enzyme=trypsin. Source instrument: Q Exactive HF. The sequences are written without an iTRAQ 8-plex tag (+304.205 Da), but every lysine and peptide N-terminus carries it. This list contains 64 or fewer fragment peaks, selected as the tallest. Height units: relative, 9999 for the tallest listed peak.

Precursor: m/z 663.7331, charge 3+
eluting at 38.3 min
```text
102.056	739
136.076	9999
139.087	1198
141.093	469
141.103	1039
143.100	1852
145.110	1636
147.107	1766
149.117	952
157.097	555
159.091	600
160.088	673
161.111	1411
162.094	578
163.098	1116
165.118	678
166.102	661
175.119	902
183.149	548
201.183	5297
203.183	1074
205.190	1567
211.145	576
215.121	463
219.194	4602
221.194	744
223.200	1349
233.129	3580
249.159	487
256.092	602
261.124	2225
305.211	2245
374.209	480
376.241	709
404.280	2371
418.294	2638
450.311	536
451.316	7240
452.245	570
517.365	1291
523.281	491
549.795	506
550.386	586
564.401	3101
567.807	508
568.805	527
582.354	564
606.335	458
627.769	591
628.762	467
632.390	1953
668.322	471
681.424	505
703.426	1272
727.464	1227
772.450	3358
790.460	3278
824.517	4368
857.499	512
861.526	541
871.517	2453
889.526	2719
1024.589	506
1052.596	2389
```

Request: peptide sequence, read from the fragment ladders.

The neutral mass calculated from the precursor m/z 663.7331 and charge 3+ is 1988.177 Da.

y series from the C-terminal end, starting value H2O + H+ (19.018):
y1 451.316: +432.298 = K(+304.21)
y2 564.401: +113.085 = L/I
y3 727.464: +163.063 = Y
y4 824.517: +97.053 = P
Delta (MH+ - last y): 1164.67 = an open gap

b series from the N-terminal end, starting value H+ (1.007):
b1 404.280: +403.273 = V with the terminal +304.21
b2 517.365: +113.085 = L/I
b3 632.390: +115.025 = D
b4 703.426: +71.036 = A
b5 790.460: +87.034 = S
b6 889.526: +99.066 = V
b7 1052.596: +163.070 = Y

Joining the ladders at b 1052.596 and y 824.517: 113.08 = L/I

Sequence matched: VLDASVYLPYLK (theoretical mass 1988.181 Da). Caveat: nothing in these steps tells L from I.

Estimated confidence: confident
Identified fragments: 136.076 = imm. Y, 183.149 = int(LP-CO), 211.145 = int(LP), 233.129 = int(PY-CO), 261.124 = int(PY), 305.211 = whole tag, 374.209 = int(YLP), 404.280 = b1, 451.316 = y1, 517.365 = b2, 564.401 = y2, 632.390 = b3, 703.426 = b4, 727.464 = y3, 772.450 = b5-H2O, 790.460 = b5, 824.517 = y4, 861.526 = a6, 871.517 = b6-H2O, 889.526 = b6, 1024.589 = a7, 1052.596 = b7